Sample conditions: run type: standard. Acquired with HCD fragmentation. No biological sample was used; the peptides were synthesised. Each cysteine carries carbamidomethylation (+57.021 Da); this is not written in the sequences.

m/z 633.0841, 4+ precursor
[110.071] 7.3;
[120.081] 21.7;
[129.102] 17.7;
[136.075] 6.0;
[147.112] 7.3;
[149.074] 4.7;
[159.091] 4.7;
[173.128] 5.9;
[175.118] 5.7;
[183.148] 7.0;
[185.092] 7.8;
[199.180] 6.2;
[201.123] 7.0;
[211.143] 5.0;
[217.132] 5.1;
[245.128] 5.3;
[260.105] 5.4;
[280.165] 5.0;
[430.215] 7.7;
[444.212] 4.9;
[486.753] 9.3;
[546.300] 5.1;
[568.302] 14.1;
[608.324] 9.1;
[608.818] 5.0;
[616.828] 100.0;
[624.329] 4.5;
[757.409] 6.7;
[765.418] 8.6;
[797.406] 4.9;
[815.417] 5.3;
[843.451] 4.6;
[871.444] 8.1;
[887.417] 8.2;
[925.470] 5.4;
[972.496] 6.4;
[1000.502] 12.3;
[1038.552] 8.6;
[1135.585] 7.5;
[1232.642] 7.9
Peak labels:
110.07 → imm(H)
159.09 → imm(W)
173.13 → int. SI-CO
175.12 → y1
183.15 → int. IP-CO
185.09 → int. PS
201.12 → int. SI
211.14 → int. IP
260.11 → b2
430.22 → b4
444.21 → b7^2+
546.30 → y5
568.30 → y10^2+
608.32 → y11-NH3^2+
616.83 → y11^2+
757.41 → y20^3+
765.42 → y14^2+
797.41 → y7
887.42 → b7
925.47 → y8
1000.50 → b8
1038.55 → y9
1135.59 → y10
1232.64 → y11
Sequence: MQGIDRWIPSIPPLQNHSAVNR - firm, 99%
Elemental formula: C111H177N35O31S; Monoisotopic mass: 2528.3070 Da; Precursor error: +0.1 ppm; Intensity explained: 69%; Bond coverage: 11 of 21; Neutral mass: 2528.307 Da; Order not fixed by the main ion series: M1-Q2, G3-I4, D5-W7, P9-I11, N16-H17, S18-N21